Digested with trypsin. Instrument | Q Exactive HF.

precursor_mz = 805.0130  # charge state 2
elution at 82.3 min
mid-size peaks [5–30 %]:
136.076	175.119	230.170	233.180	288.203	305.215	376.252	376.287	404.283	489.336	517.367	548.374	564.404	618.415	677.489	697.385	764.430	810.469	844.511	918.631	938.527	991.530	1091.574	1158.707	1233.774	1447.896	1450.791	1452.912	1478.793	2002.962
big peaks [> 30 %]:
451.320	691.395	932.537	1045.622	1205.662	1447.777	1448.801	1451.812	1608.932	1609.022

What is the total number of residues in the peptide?
9 residues in total.

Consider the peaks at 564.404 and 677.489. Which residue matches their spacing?
The observed gap, 113.085, agrees with the residue mass of leucine or isoleucine (L/I), 113.084.

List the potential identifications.
[TMTpro]-ALSDLQLIK[TMTpro] [0.99]

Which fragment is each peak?
451.32 -> y1, 564.40 -> y2, 677.49 -> y3, 918.63 -> y5, 1233.77 -> y8, 376.25 -> b1, 489.34 -> b2, 691.40 -> b4, 932.54 -> b6, 1045.62 -> b7, 1158.71 -> b8, 548.37 -> a3, 1609.02 -> prec, 305.22 -> intact tag

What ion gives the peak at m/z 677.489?
The signal at m/z 677.489 is annotated y3: the last 3 residues (LIK), charge 1+.